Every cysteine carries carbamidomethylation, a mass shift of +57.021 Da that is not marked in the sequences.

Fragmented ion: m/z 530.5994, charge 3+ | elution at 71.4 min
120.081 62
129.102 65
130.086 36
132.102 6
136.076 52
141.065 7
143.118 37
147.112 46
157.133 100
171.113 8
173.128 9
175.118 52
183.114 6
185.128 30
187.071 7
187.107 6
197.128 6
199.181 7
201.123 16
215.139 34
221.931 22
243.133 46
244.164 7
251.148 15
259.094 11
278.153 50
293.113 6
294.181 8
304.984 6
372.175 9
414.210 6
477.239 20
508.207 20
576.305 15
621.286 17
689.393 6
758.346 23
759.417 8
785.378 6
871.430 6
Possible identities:
1) AIIEEYLHLN(+0.98)DMK (confidence 95%)
Molecular formula: C71H112N16O23S | Bond coverage: 7 of 12 | Protein match: Eukaryotic translation initiation factor 4 gamma 1 (Eif4g1, Q6NZJ6) | Order not shown by the fragments: A1-I2, I3-Y6, N10-D11
Annotated peaks: [(147.112, "y1"), (278.153, "y2"), (508.207, "y4"), (621.286, "y5"), (758.346, "y6"), (871.430, "y7"), (185.128, "b2"), (129.102, "y1-H2O"), (130.086, "y1-NH3"), (157.133, "a2"), (215.139, "int IE-CO"), (243.133, "int IE"), (251.148, "int LH"), (293.113, "int EY"), (372.175, "int IEE"), (414.210, "int YLH"), (136.076, "Imm-Y")]

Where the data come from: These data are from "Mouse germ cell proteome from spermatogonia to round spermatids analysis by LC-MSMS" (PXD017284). The sample is from Mus musculus. Sample details: material: male germ cells; time: round spermatids; fraction: fraction 1. The digest was prepared with trypsin. Instrument: Q Exactive HF; fragmentation: HCD.